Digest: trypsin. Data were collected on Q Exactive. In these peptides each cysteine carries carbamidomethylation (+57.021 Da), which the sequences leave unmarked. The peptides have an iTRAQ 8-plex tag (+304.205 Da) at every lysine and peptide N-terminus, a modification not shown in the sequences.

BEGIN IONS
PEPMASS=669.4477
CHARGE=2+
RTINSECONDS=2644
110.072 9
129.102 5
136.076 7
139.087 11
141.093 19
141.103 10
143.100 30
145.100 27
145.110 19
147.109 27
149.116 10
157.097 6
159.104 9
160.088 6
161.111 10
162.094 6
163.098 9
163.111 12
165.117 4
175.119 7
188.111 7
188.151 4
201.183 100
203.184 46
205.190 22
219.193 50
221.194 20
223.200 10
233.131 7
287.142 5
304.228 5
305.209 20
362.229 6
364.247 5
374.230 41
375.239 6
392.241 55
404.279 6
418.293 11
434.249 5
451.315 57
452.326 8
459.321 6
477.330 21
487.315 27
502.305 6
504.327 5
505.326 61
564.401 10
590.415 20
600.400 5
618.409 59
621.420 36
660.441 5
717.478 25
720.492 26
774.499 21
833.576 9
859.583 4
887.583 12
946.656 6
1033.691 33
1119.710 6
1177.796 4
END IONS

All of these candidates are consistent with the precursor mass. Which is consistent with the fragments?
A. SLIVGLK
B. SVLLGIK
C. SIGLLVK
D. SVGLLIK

The answer is A. A count of matched b and y ions gives 12 for A, 8 for B, 6 for C and 6 for D.

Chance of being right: 99%
What each peak is: 129.102 -> internal VG-CO, 157.097 -> internal VG, 305.209 -> tag ion, 364.247 -> a1, 392.241 -> b1, 451.315 -> y1, 477.330 -> a2, 487.315 -> b2-H2O, 505.326 -> b2, 564.401 -> y2, 590.415 -> a3, 600.400 -> b3-H2O, 618.409 -> b3, 621.420 -> y3, 660.441 -> parent-H2O++, 717.478 -> b4, 720.492 -> y4, 774.499 -> b5, 833.576 -> y5, 859.583 -> a6, 887.583 -> b6, 946.656 -> y6